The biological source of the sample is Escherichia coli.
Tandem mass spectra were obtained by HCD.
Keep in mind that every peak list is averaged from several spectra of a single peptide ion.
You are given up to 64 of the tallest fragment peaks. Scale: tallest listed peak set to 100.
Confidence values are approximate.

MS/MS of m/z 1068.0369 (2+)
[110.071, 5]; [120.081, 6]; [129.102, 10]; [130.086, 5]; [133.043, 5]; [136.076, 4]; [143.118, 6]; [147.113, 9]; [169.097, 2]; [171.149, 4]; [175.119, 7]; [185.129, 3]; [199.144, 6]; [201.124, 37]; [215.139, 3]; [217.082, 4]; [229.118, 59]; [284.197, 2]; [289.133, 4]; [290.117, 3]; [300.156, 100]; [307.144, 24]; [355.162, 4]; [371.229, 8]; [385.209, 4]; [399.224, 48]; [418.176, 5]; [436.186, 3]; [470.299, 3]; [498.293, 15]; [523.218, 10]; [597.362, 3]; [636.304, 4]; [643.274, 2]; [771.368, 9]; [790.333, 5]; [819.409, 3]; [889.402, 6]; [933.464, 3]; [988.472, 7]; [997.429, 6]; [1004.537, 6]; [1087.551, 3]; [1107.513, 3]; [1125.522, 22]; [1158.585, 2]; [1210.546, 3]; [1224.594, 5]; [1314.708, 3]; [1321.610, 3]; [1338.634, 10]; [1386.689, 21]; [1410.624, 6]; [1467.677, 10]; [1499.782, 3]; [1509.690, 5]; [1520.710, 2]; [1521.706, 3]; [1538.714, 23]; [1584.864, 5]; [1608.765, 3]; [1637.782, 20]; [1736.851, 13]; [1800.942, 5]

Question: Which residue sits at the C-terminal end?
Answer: That is lysine (K).

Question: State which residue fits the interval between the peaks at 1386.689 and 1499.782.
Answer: The two peaks differ by 113.093; this matches leucine or isoleucine (L/I), residue mass 113.084.

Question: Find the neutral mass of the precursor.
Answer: 2134.059 Da = 2 × (m/z − 1.00728).

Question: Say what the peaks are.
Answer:
- 300.156: b3
- 229.118: b2
- 399.224: b4
- 201.124: a2
- 307.144: y2
- 1538.714: y14
- 1125.522: y10
- 1386.689: b14
- 1637.782: y15
- 498.293: b5
- 1736.851: y16
- 1338.634: y12
- 523.218: y4
- 129.102: y1-H2O
- 1467.677: y13
- 147.113: y1
- 371.229: a4
- 199.144: int VV
- 418.176: y3-H2O
- 1224.594: y11
- 130.086: y1-NH3
- 133.043: Imm-C(cam)
- 171.149: int VV-CO
- 636.304: y5
- 217.082: int SE
- 289.133: y2-H2O
- 436.186: y3
- 185.129: int IA
- 597.362: b6
- 1321.610: y12-NH3
- 290.117: y2-NH3
- 1499.782: b15
- 470.299: a5
- 1521.706: y14-H2O+i
- 1107.513: y10-H2O
- 1520.710: y14-H2O
- 284.197: int IAV
- 169.097: int PA

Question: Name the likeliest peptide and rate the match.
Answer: DIAVVVAENVPAADILSEC[Carbamidomethyl]K and a sodium ion in place of a proton (+21.982 Da), position not fixed by the fragments (99%)

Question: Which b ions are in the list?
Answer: b2, b3, b4, b5, b6, b14 and b15.

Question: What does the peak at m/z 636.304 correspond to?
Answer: m/z 636.304 is y5: the last 5 residues (LSECK), charge 1+.